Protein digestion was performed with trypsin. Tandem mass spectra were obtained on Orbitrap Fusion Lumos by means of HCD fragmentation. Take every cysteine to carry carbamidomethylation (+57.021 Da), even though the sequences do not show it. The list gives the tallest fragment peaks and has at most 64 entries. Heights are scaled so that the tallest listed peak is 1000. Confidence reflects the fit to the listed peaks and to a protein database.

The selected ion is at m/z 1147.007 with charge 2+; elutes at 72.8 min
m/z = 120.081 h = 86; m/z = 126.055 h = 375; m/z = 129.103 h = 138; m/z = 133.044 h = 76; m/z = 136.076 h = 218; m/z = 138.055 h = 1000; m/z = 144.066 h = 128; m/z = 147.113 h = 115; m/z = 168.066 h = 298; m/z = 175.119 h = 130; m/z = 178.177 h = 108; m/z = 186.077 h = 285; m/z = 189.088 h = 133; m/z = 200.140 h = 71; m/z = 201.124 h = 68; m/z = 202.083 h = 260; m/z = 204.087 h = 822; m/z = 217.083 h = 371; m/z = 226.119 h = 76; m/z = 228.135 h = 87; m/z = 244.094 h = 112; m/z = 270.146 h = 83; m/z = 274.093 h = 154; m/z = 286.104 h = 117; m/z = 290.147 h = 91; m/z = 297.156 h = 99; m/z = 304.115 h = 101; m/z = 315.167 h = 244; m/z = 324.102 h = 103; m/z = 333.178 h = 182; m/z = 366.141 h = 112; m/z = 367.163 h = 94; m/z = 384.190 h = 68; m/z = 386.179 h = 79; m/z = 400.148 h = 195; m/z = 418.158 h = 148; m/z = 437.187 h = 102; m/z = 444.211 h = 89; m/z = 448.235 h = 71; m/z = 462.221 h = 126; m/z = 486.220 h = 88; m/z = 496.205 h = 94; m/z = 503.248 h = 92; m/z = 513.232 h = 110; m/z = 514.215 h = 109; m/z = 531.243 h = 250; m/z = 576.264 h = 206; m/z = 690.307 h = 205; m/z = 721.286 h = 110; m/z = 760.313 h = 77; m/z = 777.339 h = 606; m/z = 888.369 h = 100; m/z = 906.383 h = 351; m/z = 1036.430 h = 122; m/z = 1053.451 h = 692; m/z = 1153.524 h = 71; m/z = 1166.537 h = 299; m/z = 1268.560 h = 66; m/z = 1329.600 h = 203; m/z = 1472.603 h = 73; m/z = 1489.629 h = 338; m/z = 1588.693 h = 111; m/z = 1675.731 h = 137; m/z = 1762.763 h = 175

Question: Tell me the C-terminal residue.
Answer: Lysine (K).

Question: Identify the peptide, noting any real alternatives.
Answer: SESNLSSVCYIFESNNEGEK
ID confidence: very high, 99%

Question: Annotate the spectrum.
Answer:
y1 147.113
y3 333.178
y4 462.221
y5 576.264
y6 690.307
y7 777.339
y8 906.383
y9 1053.451
y10 1166.537
y11 1329.600
y12 1489.629
y13 1588.693
y14 1675.731
y15 1762.763
b2 217.083
b3 304.115
b4 418.158
b5 531.243
y1-18 129.103
y3-18 315.167
y4-18 444.211
y7-17 760.313
y8-18 888.369
y9-17 1036.430
y12-17 1472.603
b3-18 286.104
b4-18 400.148
b5-18 513.232
b5-17 514.215
a2 189.088
a5 503.248
int. NL-28 200.140
int. LS 201.124
int. SN 202.083
int. NL 228.135
int. NE 244.094
int. CY 324.102
int. CYI 437.187
imm(F) 120.081
imm(C(cam)) 133.044
imm(Y) 136.076

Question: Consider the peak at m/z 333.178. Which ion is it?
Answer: m/z 333.178 is due to y3, that is, the last 3 residues (GEK), charge 1+.

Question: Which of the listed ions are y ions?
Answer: y1, y3, y4, y5, y6, y7, y8, y9, y10, y11, y12, y13, y14 and y15.